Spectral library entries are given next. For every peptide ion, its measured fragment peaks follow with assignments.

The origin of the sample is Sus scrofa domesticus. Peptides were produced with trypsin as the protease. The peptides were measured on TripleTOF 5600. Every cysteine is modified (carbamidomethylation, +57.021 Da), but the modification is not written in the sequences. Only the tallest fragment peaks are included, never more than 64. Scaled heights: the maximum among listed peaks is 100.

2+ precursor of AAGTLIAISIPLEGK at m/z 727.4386
- {120.08, 17}
- {129.10, 6} = y1-H2O
- {130.05, 6}
- {136.08, 7}
- {199.18, 6}
- {212.10, 6}
- {228.14, 7}
- {258.11, 7}
- {283.14, 27} = b4-H2O
- {315.17, 7} = y3-H2O
- {320.13, 11}
- {325.19, 7}
- {340.19, 9} = int. PLE
- {367.24, 7}
- {386.24, 14} = a5
- {396.22, 27} = b5-H2O
- {414.24, 17} = b5
- {482.29, 7}
- {509.30, 15} = b6-H2O
- {525.30, 9} = y5-H2O
- {527.32, 13} = b6
- {543.31, 90} = y5
- {544.31, 7}
- {598.36, 16} = b7
- {610.29, 14}
- {656.40, 17} = y6
- {718.37, 9}
- {718.43, 6} = precursor-H2O++
- {723.38, 7}
- {743.43, 42} = y7
- {834.44, 6}
- {838.41, 28}
- {856.52, 50} = y8
- {857.54, 6}
- {882.44, 34}
- {927.54, 100} = y9
- {928.53, 6}
- {951.48, 16}
- {995.53, 17}
- {1022.52, 27}
- {1040.63, 54} = y10
- {1088.54, 6}
- {1107.54, 6}
- {1113.53, 6}
- {1124.58, 7}
- {1127.57, 6}
- {1135.61, 6}
- {1153.71, 11} = y11
- {1210.68, 4}
- {1254.80, 4}
- {1282.57, 4}
- {1313.52, 4}
- {1325.61, 6}
- {1452.66, 2}
- {1452.72, 2}
- {1463.77, 4}
- {1469.60, 4}
- {1495.78, 2}
Estimated confidence: probable

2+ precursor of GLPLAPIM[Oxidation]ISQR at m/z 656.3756
- {110.07, 1}
- {143.12, 3} = a2
- {183.15, 7} = int. LP-CO
- {186.12, 6}
- {187.10, 2}
- {211.14, 10} = int. LP
- {214.12, 2}
- {228.17, 1}
- {268.17, 4} = b3
- {282.18, 16} = int. PLA
- {285.15, 2}
- {286.14, 3}
- {312.15, 1}
- {316.12, 3}
- {339.21, 6}
- {358.18, 3} = int. PIM[Oxidation]
- {361.15, 1}
- {381.25, 2} = b4
- {387.23, 1}
- {390.21, 1} = y3
- {424.29, 10} = a5
- {427.22, 1}
- {430.74, 6} = y7++
- {452.29, 13} = b5
- {466.26, 7} = y8++
- {523.25, 1}
- {561.31, 2}
- {571.33, 34} = y10++
- {583.76, 2}
- {586.34, 3}
- {603.81, 2}
- {639.37, 2}
- {650.33, 6} = y5
- {663.34, 2}
- {696.32, 1}
- {714.35, 1}
- {732.38, 2}
- {755.39, 2}
- {763.40, 2} = y6
- {775.84, 3}
- {779.44, 3}
- {784.34, 1}
- {785.33, 2}
- {796.47, 30} = y7-CH4SO
- {854.45, 1}
- {860.46, 100} = y7
- {867.50, 9} = y8-CH4SO
- {877.43, 3}
- {904.43, 2}
- {931.51, 30} = y8
- {931.98, 2}
- {980.59, 4} = y9-CH4SO
- {1006.51, 5}
- {1044.58, 9} = y9
- {1049.52, 3}
- {1076.55, 3}
- {1077.65, 1}
- {1141.62, 6} = y10
- {1165.51, 6}
- {1324.67, 3}
- {1439.63, 2}
- {1623.81, 5}
- {1680.78, 1}
- {1752.86, 12}
Estimated confidence: confident

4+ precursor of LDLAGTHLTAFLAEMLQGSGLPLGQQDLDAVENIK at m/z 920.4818
- {136.08, 47}
- {201.09, 6}
- {203.07, 6}
- {221.09, 16}
- {229.12, 7} = b2
- {260.09, 11}
- {268.16, 7} = int. GLP
- {287.18, 6}
- {299.14, 36}
- {314.18, 6}
- {327.13, 17}
- {336.12, 22}
- {339.17, 6}
- {367.17, 9} = int. AGTH
- {374.24, 8} = y3
- {384.16, 7}
- {396.22, 7} = int. PLGQ
- {423.16, 6}
- {441.16, 24}
- {454.21, 12}
- {481.21, 9}
- {499.18, 9}
- {503.28, 10} = y4
- {507.23, 9}
- {525.24, 12}
- {537.75, 11}
- {570.82, 6} = b11++
- {594.26, 7}
- {604.23, 17}
- {612.28, 14}
- {619.28, 10}
- {626.28, 6}
- {639.31, 11}
- {673.38, 11} = y6
- {681.29, 12}
- {708.36, 8} = b7
- {767.28, 8}
- {788.41, 20} = y7
- {821.45, 6} = b8
- {828.36, 8}
- {846.38, 9}
- {901.50, 11} = y8
- {922.50, 8} = b9
- {943.39, 10}
- {961.40, 99}
- {993.53, 13} = b10
- {1016.52, 18} = y9
- {1046.48, 11}
- {1056.47, 11}
- {1074.48, 100}
- {1124.46, 10}
- {1140.60, 25} = b11
- {1144.58, 16} = y10
- {1209.55, 11}
- {1219.53, 8}
- {1237.55, 86}
- {1246.60, 9}
- {1253.68, 15} = b12
- {1324.72, 13} = b13
- {1329.66, 21} = y12
- {1372.62, 9}
- {1400.61, 47}
- {1453.77, 29} = b14
- {1539.79, 15} = y14
Estimated confidence: confident